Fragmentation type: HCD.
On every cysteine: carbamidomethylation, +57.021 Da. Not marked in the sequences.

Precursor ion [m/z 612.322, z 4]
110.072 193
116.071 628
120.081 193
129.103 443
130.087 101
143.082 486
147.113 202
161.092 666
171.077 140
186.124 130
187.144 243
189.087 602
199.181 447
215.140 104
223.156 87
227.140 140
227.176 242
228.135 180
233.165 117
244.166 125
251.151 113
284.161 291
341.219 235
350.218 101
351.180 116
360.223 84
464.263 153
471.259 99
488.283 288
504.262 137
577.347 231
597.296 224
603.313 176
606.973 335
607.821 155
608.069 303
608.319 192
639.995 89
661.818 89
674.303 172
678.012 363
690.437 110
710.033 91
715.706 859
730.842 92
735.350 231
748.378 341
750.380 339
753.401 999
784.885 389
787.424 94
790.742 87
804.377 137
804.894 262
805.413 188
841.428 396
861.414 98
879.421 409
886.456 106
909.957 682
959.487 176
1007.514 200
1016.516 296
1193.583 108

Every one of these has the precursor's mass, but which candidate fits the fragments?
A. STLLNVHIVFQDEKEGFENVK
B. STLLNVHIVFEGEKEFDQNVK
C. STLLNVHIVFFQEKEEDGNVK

B fits best.

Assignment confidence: 0.99
Peaks accounted for: 110.072 imm H | 120.081 imm F | 129.103 y1-18 | 130.087 y1-17 | 147.113 y1 | 161.092 a2 | 171.077 b2-18 | 187.144 internal TL-28 | 189.087 b2 | 199.181 internal LL-28 | 215.140 internal TL | 223.156 internal HI-28 | 227.176 internal LL | 228.135 internal LN | 251.151 internal HI | 284.161 b3-18 | 341.219 internal LLN | 350.218 internal VHI | 351.180 internal NVH | 360.223 y3 | 464.263 internal LNVH | 471.259 y4-17 | 488.283 y4 | 504.262 y8^2 | 597.296 y10^2 | 603.313 y5 | 606.973 y15^3 | 607.821 precursor-18^4 | 608.069 precursor-17^4 | 608.319 precursor-17^4 iso1 | 639.995 y16^3 | 661.818 y11^2 | 678.012 y17^3 | 715.706 y18^3 | 735.350 y12^2 | 750.380 y6 | 753.401 y19^3 | 784.885 y13^2 | 841.428 y14^2 | 861.414 y7-18 | 879.421 y7 | 909.957 y15^2 | 959.487 y16^2 | 1007.514 y8 | 1016.516 y17^2 | 1193.583 y10